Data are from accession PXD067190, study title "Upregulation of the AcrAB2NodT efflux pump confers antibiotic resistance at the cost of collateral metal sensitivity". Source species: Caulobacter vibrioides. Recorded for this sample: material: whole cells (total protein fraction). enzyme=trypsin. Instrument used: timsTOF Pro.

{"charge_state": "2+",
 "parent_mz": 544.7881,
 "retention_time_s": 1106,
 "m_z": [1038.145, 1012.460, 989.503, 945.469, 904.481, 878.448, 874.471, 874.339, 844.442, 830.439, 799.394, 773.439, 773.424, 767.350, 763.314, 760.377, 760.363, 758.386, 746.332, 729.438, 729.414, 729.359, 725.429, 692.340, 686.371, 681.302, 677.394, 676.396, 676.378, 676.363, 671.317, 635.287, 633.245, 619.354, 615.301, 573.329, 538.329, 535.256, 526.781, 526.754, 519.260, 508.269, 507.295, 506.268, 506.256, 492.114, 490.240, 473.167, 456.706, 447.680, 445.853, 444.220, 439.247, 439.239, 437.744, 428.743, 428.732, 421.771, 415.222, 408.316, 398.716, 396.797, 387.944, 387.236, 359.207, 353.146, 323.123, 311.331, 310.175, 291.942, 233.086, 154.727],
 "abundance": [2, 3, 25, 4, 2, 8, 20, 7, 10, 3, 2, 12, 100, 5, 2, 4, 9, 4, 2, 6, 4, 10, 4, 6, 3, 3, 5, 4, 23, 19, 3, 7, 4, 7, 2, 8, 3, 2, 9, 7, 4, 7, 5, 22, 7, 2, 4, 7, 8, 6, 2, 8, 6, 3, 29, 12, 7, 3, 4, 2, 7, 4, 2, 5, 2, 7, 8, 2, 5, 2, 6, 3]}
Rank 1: VDTPGIFSPR, 99%
Modifications: none | Monoisotopic mass: 1087.5662 Da | Share of listed intensity explained: 42% | Cleavages seen: 7 of 9 | Organism: Caulobacter vibrioides | Termini: one end was not made by the enzyme | Order taken from the database: S8-R10
Explained peaks:
m/z 359.207: y3
m/z 428.732: y8-H2O²⁺
m/z 437.744: y8²⁺
m/z 506.268: y4
m/z 619.354: y5
m/z 676.378: y6
m/z 773.424: y7
m/z 799.394: b8-H2O
m/z 874.471: y8
m/z 989.503: y9